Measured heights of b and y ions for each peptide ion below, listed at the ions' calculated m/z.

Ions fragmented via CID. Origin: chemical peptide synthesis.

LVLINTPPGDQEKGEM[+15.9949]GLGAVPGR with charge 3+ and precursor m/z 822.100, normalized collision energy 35
905.941 1.00 y18++; 1013.487 0.52 y20++; 956.465 0.28 y19++; 751.471 0.21 b7+; 1068.554 0.19 b21++;
1070.029 0.19 y21++; 1126.571 0.11 y22++; 556.320 0.09 y6+; 329.193 0.08 y3+; 654.419 0.08 b6+;
1059.525 0.08 y11+; 326.244 0.06 b3+; 857.415 0.06 y17++; 954.990 0.06 b18++; 1019.020 0.06 b20++;
439.328 0.04 b4+; 428.262 0.03 y4+; 553.371 0.03 b5+; 722.864 0.03 y14++; 873.461 0.03 y9+;
1020.572 0.03 b10+; 594.314 0.02 y12++; 726.426 0.02 y8+; 499.299 0.01 y5+; 869.938 0.01 b16++;
898.448 0.01 b17++

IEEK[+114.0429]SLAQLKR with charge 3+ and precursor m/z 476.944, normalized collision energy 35
593.849 1.00 y9++; 658.370 0.57 y10++; 529.327 0.20 y8++; 243.134 0.15 b2+; 408.259 0.10 y7++;
544.357 0.08 y4+; 615.394 0.08 y5+; 416.298 0.06 y3+; 308.200 0.04 y5++; 372.177 0.04 b3+;
303.214 0.03 y2+; 815.510 0.03 y7+; 175.119 0.02 y1+; 364.742 0.02 y6++; 443.237 0.02 b7++;
614.314 0.02 b4+; 701.346 0.01 b5+; 728.478 0.01 y6+; 814.430 0.01 b6+

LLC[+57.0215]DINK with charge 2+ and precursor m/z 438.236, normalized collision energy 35
649.297 1.00 y5+; 227.175 0.23 b2+; 762.381 0.07 y6+; 489.267 0.06 y4+; 325.152 0.04 y5++;
387.206 0.04 b3+; 374.240 0.03 y3+; 381.694 0.03 y6++; 261.156 0.02 y2+; 502.233 0.02 b4+;
615.317 0.02 b5+; 729.360 0.02 b6+

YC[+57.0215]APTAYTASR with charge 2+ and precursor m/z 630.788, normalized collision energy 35
866.437 1.00 y8+; 937.474 0.78 y9+; 324.101 0.30 b2+; 395.138 0.30 b3+; 597.299 0.11 y5+;
434.236 0.08 y4+; 469.241 0.08 y9++; 549.256 0.05 y10++; 664.276 0.05 b6+; 827.339 0.04 b7+;
668.336 0.03 y6+; 769.384 0.03 y7+; 333.188 0.02 y3+; 433.722 0.02 y8++; 593.239 0.02 b5+;
928.387 0.02 b8+; 262.151 0.01 y2+; 385.196 0.01 y7++; 999.424 0.01 b9+

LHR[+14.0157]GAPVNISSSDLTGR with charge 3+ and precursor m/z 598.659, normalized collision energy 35
486.791 1.00 b9++; 822.395 0.51 y8+; 430.248 0.33 b8++; 530.307 0.32 b10++; 735.363 0.27 y7+;
648.331 0.17 y6+; 573.823 0.16 b11++; 674.852 0.11 b13++; 561.299 0.10 y5+; 731.394 0.09 b14++;
446.272 0.08 y4+; 623.325 0.08 y12++; 745.447 0.08 b7+; 781.918 0.08 b15++; 859.490 0.07 b8+;
333.188 0.06 y3+; 373.227 0.06 b7++; 935.479 0.06 y9+; 549.326 0.05 b5+; 617.339 0.04 b12++;
468.243 0.03 y9++; 478.288 0.03 b4+; 525.265 0.03 y10++; 574.799 0.03 y11++; 646.378 0.03 b6+;
772.413 0.03 y15++; 1049.522 0.03 y10+; 232.140 0.02 y2+; 323.693 0.02 b6++; 421.267 0.02 b3+;
972.574 0.02 b9+; 810.429 0.01 b16++

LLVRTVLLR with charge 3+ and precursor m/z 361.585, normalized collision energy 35
428.790 1.00 y7++; 485.332 0.14 y8++; 227.175 0.10 b2+; 401.287 0.07 y3+; 341.734 0.05 b6++;
379.256 0.02 y6++; 288.203 0.01 y2+

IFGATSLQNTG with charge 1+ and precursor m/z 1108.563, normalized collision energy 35
1033.531 1.00 b10+; 932.484 0.54 b9+; 818.441 0.46 b8+; 848.411 0.33 y9+; 690.382 0.32 b7+;
720.352 0.13 y7+; 532.273 0.10 y5+; 619.305 0.10 y6+; 995.479 0.09 y10+; 577.298 0.07 b6+;
791.389 0.04 y8+; 419.188 0.03 y4+; 490.266 0.01 b5+

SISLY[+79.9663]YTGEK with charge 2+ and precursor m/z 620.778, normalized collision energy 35
520.720 1.00 y8++; 1040.434 0.80 y8+; 840.318 0.29 y6+; 953.402 0.13 y7+; 597.288 0.11 y5+;
201.123 0.10 b2+; 288.155 0.05 b3+; 333.177 0.04 y3+; 644.269 0.04 b5+; 434.225 0.03 y4+;
577.262 0.03 y9++; 1094.444 0.03 b9+; 477.204 0.02 y7++; 908.380 0.02 b7+; 401.239 0.01 b4+;
807.332 0.01 b6+; 965.402 0.01 b8+

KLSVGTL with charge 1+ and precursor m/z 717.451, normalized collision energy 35
586.356 1.00 b6+; 428.287 0.64 b4+; 485.308 0.40 b5+; 476.271 0.37 y5+; 589.356 0.35 y6+;
329.218 0.21 b3+; 242.186 0.12 b2+; 290.171 0.12 y3+; 389.239 0.07 y4+; 233.150 0.04 y2+

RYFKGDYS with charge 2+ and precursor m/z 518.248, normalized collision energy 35
465.727 1.00 b7++; 767.383 0.43 b6+; 384.140 0.36 y3+; 595.335 0.36 b4+; 467.240 0.32 b3+;
269.113 0.17 y2+; 652.357 0.10 b5+; 320.172 0.07 b2+; 569.257 0.04 y5+; 440.198 0.03 y7++;
716.325 0.03 y6+; 879.388 0.03 y7+; 326.682 0.01 b5++; 930.447 0.01 b7+

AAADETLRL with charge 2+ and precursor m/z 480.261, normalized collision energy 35
414.714 1.00 b8++; 817.441 0.46 y7+; 409.224 0.28 y7++; 502.335 0.27 y4+; 746.404 0.27 y6+;
288.203 0.21 y2+; 631.377 0.20 y5+; 401.287 0.19 y3+; 828.421 0.17 b8+; 458.188 0.15 b5+;
329.146 0.12 b4+; 316.192 0.09 y5++; 214.119 0.08 b3+; 672.320 0.08 b7+; 444.743 0.07 y8++;
559.236 0.07 b6+; 143.081 0.05 b2+; 373.706 0.01 y6++; 888.479 0.01 y8+

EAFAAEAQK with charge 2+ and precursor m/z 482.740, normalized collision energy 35
475.251 1.00 y4+; 546.288 0.89 y5+; 382.701 0.42 y7++; 617.325 0.40 y6+; 346.208 0.24 y3+;
764.394 0.22 y7+; 201.087 0.06 b2+; 348.155 0.06 b3+; 147.113 0.05 y1+; 275.171 0.05 y2+;
419.193 0.05 b4+; 818.368 0.03 b8+; 490.230 0.02 b5+; 619.272 0.02 b6+